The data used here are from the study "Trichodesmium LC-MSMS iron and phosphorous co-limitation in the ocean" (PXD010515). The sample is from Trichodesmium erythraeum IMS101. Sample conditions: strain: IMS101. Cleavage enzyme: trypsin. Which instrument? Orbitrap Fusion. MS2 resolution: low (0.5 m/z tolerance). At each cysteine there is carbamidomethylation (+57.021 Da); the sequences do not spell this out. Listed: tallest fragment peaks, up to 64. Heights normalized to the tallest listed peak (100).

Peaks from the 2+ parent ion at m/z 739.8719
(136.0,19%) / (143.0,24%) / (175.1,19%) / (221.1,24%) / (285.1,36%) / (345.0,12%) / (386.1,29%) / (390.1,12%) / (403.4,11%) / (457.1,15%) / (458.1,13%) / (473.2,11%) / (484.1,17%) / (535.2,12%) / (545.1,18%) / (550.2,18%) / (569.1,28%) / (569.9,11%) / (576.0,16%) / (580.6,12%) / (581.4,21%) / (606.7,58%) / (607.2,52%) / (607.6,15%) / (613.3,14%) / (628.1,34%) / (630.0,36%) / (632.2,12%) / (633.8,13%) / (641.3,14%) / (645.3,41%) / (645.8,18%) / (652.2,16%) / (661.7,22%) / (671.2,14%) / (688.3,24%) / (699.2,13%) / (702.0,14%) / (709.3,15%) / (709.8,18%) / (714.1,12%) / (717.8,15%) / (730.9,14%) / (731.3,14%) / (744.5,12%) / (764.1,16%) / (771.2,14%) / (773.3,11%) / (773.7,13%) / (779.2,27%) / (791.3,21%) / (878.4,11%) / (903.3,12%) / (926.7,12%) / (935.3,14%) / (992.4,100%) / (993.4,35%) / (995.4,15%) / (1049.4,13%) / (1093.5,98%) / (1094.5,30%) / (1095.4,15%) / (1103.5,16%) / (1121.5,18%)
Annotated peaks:
175.1 → y1
632.2 → y6
779.2 → y7
390.1 → y7^2+
878.4 → y8
935.3 → y9
992.4 → y10
1093.5 → y11
386.1 → b3
606.7 → y12-18^2+
221.1 → a2
730.9 → p-18^2+
993.4 → y10 isotope
1094.5 → y11 isotope
Ranking:
1. TFHTGGVFTGEVAR: firm, 99%
Elemental formula: C66H99N19O20 | Theoretical neutral mass: 1477.7314 Da | Mass error: -1.4 ppm | Matched intensity: 35% | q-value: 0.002 | Species: Trichodesmium erythraeum | Neutral mass: 1477.729 Da | Stretches of unproven order: T1-H3, T9-A13